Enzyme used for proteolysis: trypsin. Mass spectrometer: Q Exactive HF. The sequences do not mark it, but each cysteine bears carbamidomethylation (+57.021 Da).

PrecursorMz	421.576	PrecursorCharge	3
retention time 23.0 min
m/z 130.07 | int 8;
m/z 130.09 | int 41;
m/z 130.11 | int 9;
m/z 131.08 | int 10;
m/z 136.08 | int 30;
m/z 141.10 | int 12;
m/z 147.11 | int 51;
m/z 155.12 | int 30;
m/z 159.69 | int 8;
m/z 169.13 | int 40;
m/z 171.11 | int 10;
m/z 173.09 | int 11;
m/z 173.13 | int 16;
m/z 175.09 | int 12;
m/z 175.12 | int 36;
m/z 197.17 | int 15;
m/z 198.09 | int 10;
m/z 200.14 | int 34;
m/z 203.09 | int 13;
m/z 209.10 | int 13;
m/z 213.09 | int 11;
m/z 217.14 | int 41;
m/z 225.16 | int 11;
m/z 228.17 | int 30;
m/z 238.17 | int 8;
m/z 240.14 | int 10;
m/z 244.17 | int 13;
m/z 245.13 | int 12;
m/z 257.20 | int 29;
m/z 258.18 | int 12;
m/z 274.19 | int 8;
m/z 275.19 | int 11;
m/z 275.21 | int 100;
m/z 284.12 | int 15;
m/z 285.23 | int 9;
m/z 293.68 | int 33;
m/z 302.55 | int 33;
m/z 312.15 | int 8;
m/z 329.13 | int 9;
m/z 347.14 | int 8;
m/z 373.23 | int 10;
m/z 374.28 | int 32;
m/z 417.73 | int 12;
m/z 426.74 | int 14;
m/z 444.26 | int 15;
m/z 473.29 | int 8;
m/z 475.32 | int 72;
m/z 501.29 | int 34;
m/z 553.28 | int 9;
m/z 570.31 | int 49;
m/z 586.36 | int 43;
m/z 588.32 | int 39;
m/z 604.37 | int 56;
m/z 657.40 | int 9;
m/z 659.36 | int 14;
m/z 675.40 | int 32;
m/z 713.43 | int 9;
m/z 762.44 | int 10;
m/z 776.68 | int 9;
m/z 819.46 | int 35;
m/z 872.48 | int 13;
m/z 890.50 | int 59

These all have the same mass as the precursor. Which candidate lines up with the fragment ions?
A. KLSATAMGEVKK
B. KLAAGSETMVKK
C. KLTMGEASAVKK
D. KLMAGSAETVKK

Pick D, KLMAGSAETVKK.

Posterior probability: 99%
Assigned peaks:
147.11,y1
275.21,y2
374.28,y3
475.32,y4
238.17,y4(2+)
604.37,y5
675.40,y6
762.44,y7
819.46,y8
890.50,y9
373.23,b3
444.26,b4
501.29,b5
588.32,b6
659.36,b7
130.09,y1-17
257.20,y2-18
258.18,y2-17
586.36,y5-18
293.68,y5-18(2+)
657.40,y6-18
872.48,y9-18
225.16,b2-17
570.31,b6-18
473.29,a5
175.09,internal MA-28
203.09,internal MA
217.14,internal LM-28
228.17,internal VK
245.13,internal LM
347.14,internal MAGS